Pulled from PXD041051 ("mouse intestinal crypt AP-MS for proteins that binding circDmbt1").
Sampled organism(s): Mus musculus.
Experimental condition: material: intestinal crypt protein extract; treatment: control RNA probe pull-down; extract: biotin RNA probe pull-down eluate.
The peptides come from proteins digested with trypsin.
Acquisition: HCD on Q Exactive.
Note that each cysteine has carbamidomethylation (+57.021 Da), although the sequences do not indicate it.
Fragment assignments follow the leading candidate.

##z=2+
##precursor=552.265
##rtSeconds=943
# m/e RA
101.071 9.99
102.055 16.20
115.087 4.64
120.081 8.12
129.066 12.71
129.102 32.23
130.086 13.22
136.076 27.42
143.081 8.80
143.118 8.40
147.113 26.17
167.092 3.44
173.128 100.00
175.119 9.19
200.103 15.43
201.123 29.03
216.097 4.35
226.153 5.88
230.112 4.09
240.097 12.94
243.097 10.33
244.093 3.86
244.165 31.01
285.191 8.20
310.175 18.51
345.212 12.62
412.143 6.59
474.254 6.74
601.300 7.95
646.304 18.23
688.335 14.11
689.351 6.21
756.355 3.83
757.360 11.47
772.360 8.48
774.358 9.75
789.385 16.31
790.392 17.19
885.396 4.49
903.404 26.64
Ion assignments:
| m/z | ion |
|---|---|
| 147.113 | y1 |
| 244.165 | y2 |
| 345.212 | y3 |
| 474.254 | y4 |
| 646.304 | y6 |
| 774.358 | y7 |
| 903.404 | y8 |
| 201.123 | b2 |
| 129.102 | y1-18 |
| 130.086 | y1-17 |
| 226.153 | y2-18 |
| 756.355 | y7-18 |
| 885.396 | y8-18 |
| 173.128 | a2 |
| 101.071 | imm Q |
| 102.055 | imm E |
Candidates: {"SLEQGDETPK": 0.99}
Chemical formula: C45H74N12O20
From protein: Protein PRRC2A (Prrc2a, Q7TSC1)
Species: Mus musculus
Residues whose order the peaks leave open: S1-L2, G5-D6